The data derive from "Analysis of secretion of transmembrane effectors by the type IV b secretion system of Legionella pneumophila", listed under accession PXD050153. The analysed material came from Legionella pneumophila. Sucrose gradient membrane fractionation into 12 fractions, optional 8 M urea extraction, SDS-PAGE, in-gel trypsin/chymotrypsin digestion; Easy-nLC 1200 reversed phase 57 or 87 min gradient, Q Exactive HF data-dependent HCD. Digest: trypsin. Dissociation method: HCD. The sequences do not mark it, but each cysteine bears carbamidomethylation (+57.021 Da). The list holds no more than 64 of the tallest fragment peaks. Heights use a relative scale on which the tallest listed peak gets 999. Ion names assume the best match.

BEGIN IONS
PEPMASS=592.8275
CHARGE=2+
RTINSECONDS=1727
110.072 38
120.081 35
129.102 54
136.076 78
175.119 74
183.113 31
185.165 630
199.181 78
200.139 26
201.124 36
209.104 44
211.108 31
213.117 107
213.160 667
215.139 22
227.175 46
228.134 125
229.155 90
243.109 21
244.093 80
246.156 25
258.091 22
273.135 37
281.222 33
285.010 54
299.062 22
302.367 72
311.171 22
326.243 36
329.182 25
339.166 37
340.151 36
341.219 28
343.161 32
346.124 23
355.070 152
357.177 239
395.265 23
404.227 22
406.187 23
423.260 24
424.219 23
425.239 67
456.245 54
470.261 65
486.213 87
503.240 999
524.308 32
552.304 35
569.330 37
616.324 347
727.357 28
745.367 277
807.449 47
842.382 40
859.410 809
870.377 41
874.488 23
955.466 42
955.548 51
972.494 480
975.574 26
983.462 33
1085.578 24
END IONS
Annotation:
175.12,y1
246.16,y2
406.19,y3
503.24,y4
616.32,y5
745.37,y6
859.41,y7
972.49,y8
1085.58,y9
213.16,b2
326.24,b3
569.33,b5
486.21,y4-NH3
727.36,y6-H2O
842.38,y7-NH3
955.47,y8-NH3
423.26,b4-NH3
552.30,b5-NH3
185.17,a2
199.18,internal-LI-CO
200.14,internal-IN-CO
227.18,internal-LI
228.13,internal-IN
244.09,internal-NE
258.09,internal-PC
339.17,internal-INE-H2O
341.22,internal-LIN
357.18,internal-INE
470.26,internal-LINE
Top candidate: VLINEIPCAR
How sure: very strong
Also possible: -
Modified residues: only the fixed ones; Calculated monoisotopic mass: 1183.6383 Da; Precursor mass error: +1.8 ppm; Intensity explained: 78%; Protein match: ABC transporter ATP-binding protein (JBJ86_06850, A0AAN5PIT4); Protein positions: 380-389; Protein's organism: Legionella pneumophila; Cleavage: one end was not made by the enzyme; Residues the ladder does not order: none